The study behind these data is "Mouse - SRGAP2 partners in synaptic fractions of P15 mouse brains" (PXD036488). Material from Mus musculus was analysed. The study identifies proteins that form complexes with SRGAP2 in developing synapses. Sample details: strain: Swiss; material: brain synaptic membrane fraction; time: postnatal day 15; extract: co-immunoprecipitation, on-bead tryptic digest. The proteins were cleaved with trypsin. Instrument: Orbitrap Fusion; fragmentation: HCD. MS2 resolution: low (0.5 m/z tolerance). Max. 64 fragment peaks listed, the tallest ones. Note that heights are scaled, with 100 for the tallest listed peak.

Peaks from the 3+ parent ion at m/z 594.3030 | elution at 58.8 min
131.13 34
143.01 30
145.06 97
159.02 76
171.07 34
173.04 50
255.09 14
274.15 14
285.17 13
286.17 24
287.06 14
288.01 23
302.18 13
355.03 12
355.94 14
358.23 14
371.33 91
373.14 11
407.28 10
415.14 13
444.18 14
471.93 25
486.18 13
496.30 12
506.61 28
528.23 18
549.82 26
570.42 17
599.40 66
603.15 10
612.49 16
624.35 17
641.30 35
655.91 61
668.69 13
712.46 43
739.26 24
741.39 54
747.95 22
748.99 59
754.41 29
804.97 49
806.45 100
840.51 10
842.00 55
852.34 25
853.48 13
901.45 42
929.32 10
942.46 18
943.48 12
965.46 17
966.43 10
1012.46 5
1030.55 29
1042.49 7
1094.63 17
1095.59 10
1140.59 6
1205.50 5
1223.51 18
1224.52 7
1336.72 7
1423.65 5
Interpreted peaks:
y4: 496.30
y5 +K: 624.35
y6 +D: 739.26
y7 +I: 852.34
y8 +I: 965.46
y9 +E: 1094.63
y10 +E: 1223.51
y10(2+): 612.49
y11 +L: 1336.72
y11(2+): 668.69
y12 +S: 1423.65
y12(2+): 712.46
y13(2+) +A: 747.95
y14(2+) +N: 804.97
y15(2+) +A: 840.51
b2 +TA: 173.04
b4 +NA: 358.23
b9: 929.32
b10 +I: 1042.49
y10-H2O: 1205.50
b11-NH3: 1140.59
b11-H2O(2+): 570.42
a2: 145.06
y7 M+1: 853.48
y8 M+1: 966.43
y9 M+1: 1095.59
y10 M+1: 1224.52
First choice: TANASLEEIIDKAYDK
Match confidence: 99%
Close rivals: n/a
Elemental formula: C77H125N19O29
Error: -1.1 ppm
Matched intensity: 32%
Backbone bonds with an ion: 12 of 15
Taxon: Mus musculus